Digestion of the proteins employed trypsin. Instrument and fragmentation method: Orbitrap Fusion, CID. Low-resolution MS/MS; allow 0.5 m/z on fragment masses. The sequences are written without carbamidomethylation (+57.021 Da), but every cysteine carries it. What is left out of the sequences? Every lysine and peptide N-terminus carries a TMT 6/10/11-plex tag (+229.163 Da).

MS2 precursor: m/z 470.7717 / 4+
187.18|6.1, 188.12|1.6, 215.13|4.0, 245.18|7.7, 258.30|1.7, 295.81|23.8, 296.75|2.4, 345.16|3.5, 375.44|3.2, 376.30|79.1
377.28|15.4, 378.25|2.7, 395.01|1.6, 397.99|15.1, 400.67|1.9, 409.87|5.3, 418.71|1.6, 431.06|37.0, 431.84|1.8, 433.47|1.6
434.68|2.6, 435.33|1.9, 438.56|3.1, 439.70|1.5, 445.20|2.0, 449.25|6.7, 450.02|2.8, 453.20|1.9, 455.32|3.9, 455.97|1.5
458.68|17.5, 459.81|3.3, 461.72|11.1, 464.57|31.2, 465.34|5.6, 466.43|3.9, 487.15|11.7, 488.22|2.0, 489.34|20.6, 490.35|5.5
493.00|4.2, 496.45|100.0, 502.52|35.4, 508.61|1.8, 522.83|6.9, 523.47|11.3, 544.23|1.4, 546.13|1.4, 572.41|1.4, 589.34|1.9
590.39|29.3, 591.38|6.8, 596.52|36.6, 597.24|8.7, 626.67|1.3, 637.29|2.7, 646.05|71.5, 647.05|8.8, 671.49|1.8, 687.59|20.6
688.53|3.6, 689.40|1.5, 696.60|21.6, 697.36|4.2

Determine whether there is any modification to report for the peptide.
No, none.

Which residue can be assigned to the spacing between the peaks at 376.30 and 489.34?
The interval measures 113.04 and matches leucine or isoleucine (L/I), residue mass 113.08.

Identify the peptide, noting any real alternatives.
RTNAENEFVTIK
Match confidence: near certain, 99%

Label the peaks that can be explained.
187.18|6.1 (?), 188.12|1.6 (?), 215.13|4.0 (?), 245.18|7.7 (?), 258.30|1.7 (?), 295.81|23.8 (y3++), 296.75|2.4 (?), 345.16|3.5 (?), 375.44|3.2 (?), 376.30|79.1 (y1)
377.28|15.4 (y1 13C), 378.25|2.7 (?), 395.01|1.6 (?), 397.99|15.1 (?), 400.67|1.9 (?), 409.87|5.3 (?), 418.71|1.6 (?), 431.06|37.0 (?), 431.84|1.8 (?), 433.47|1.6 (?)
434.68|2.6 (?), 435.33|1.9 (?), 438.56|3.1 (?), 439.70|1.5 (?), 445.20|2.0 (?), 449.25|6.7 (?), 450.02|2.8 (?), 453.20|1.9 (?), 455.32|3.9 (?), 455.97|1.5 (?)
458.68|17.5 (b6++), 459.81|3.3 (?), 461.72|11.1 (?), 464.57|31.2 (?), 465.34|5.6 (?), 466.43|3.9 (?), 487.15|11.7 (b2), 488.22|2.0 (b2 13C), 489.34|20.6 (y2), 490.35|5.5 (y2 13C)
493.00|4.2 (?), 496.45|100.0 (?), 502.52|35.4 (?), 508.61|1.8 (?), 522.83|6.9 (b7++), 523.47|11.3 (?), 544.23|1.4 (?), 546.13|1.4 (?), 572.41|1.4 (?), 589.34|1.9 (?)
590.39|29.3 (y3), 591.38|6.8 (y3 13C), 596.52|36.6 (b8++), 597.24|8.7 (?), 626.67|1.3 (?), 637.29|2.7 (?), 646.05|71.5 (b9++), 647.05|8.8 (?), 671.49|1.8 (?), 687.59|20.6 (b10-H2O++)
688.53|3.6 (?), 689.40|1.5 (?), 696.60|21.6 (b10++), 697.36|4.2 (?)

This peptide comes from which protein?
Keratin, type II cytoskeletal 1 (KRT1, P04264), residues 277 to 288.

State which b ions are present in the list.
b2, b6, b7, b8, b9 and b10.